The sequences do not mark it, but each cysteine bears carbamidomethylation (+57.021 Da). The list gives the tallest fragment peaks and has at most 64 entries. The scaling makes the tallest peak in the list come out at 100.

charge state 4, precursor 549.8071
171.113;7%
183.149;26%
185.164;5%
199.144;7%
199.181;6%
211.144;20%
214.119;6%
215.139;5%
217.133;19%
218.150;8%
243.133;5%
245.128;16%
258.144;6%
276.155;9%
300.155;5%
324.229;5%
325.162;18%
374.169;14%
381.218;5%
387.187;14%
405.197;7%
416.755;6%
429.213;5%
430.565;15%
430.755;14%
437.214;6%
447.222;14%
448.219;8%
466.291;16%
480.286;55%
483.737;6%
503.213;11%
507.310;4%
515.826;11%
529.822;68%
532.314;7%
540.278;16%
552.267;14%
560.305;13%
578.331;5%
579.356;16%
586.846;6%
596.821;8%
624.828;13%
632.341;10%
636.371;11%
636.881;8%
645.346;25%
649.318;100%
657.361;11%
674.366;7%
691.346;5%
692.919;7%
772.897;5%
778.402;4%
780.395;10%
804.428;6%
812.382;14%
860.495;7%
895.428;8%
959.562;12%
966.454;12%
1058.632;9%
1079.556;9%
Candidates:
1. HGIKPIDVVVVNLYPFEEK [very high, 99%]
PTMs: none; Theoretical neutral mass: 2195.1990 Da; Matched intensity: 62%; Protein match: Bifunctional purine biosynthesis protein PurH (purH, O67775); Position in protein: 88-106; Taxon: Aquifex aeolicus; Measured neutral mass: 2195.199 Da
Explained peaks:
int(GI)	171.113
int(PI-CO)	183.149
int(VV)	199.144
int(PI)	211.144
int(VN)	214.119
int(PF-CO)	217.133
int(PF)	245.128
y_2-H2O	258.144
y_2	276.155
y_5++	325.162
int(PFE)	374.169
b_7++	381.218
y_3-H2O	387.187
y_3	405.197
b_8++	430.755
b_9++	480.286
int(PFEE)	503.213
b_10++	529.822
y_4	552.267
b_11++	579.356
b_12++	636.371
y_5	649.318
b_13++	692.919
y_6	812.382
b_8	860.495
b_9	959.562
b_10	1058.632

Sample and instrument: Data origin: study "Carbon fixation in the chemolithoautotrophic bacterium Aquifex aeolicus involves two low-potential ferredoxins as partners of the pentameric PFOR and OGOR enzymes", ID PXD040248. Sampled organism(s): Aquifex aeolicus. Sample details: strain: VF5; material: cells; medium: SME mineral medium with H2/CO2 and thiosulfate; time: late exponential phase; extract: soluble fraction. Protease for the digest: trypsin. Measured on Q Exactive (HCD).